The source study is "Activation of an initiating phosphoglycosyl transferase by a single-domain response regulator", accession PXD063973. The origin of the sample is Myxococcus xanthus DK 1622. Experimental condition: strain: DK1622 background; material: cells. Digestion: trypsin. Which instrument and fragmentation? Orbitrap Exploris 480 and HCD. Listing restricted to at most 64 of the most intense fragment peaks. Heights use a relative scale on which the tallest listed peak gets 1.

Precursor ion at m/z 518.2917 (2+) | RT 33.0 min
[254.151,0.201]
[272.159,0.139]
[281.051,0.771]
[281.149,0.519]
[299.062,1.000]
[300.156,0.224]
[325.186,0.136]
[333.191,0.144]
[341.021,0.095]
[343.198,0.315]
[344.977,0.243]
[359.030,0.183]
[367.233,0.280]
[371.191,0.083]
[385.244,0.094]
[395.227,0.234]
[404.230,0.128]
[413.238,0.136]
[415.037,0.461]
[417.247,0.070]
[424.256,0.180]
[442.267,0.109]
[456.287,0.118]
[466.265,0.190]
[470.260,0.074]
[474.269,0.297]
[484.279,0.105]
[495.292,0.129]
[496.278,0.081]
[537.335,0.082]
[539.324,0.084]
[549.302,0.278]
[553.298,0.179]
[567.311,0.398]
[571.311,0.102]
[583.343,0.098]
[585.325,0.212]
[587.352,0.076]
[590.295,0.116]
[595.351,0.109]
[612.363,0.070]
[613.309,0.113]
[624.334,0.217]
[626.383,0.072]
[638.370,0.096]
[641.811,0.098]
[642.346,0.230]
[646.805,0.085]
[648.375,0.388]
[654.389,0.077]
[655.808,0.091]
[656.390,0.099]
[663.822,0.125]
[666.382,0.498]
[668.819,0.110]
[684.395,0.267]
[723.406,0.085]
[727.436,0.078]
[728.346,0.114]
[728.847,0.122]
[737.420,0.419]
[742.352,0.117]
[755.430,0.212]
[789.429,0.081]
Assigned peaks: 281.15: y(2) +VY | 300.16: b(3) +ELG | 413.24: b(4) +I | 484.28: b(5) +A | 585.33: b(6) +T | 684.40: b(7) +V | 755.43: b(8) +A | 395.23: b(4)-H2O | 466.27: b(5)-H2O | 567.31: b(6)-H2O | 666.38: b(7)-H2O | 737.42: b(8)-H2O | 272.16: a(3) | 385.24: a(4) | 727.44: a(8) | 343.20: internal-GIAT
Rank 1: ELGIATVAVY
Confidence in the match: 99%
Runners-up: none found
Modifications: none; Formula: C48H78N10O15; Mass error: +3.9 ppm; Cleavages seen: 6 of 9; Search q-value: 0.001; Source protein: Propionyl-CoA carboxylase, alpha subunit (pccA, Q1DDA2); Residues: 25-34; Protein's organism: Myxococcus xanthus; Measured neutral mass: 1034.569 Da; Order not shown by the fragments: E1-G3, V9-Y10